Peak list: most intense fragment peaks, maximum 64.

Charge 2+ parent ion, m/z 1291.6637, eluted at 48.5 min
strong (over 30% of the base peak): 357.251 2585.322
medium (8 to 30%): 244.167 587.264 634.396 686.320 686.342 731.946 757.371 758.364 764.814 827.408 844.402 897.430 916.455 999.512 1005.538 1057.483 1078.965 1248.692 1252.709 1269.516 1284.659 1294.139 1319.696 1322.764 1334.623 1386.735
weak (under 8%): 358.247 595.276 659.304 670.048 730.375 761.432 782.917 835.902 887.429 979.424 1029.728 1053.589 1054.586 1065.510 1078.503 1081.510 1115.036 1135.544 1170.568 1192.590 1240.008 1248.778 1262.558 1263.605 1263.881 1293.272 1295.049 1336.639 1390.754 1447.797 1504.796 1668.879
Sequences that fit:
1) AEASEVVASAYGGAAPVFGSQYIIPK [0.90]
PTMs: none | Elemental formula: C118H180N28O37 | Monoisotopic mass: 2581.3064 Da | Error: +2.5 ppm | Explained intensity: 32% | Cleavages seen: 11 of 25 | Residues whose order the peaks leave open: A1-V6, A10-Y11, P16-I23, P25-K26
What each peak is: 244.17 = y2; 357.25 = y3; 587.26 = b6; 686.34 = b7; 757.37 = b8; 844.40 = b9; 897.43 = b10-H2O; 1078.50 = b11; 1135.54 = b12; 1248.69 = y11; 1263.61 = b14; 1334.62 = b15; 1390.75 = y13; 1447.80 = y14; 1504.80 = y15

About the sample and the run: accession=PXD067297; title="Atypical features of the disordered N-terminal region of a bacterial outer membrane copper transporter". Origin (species): Caulobacter vibrioides NA1000. Sample details: strain: NA1000; medium: PYE. Enzyme: trypsin. Data acquired on timsTOF Pro.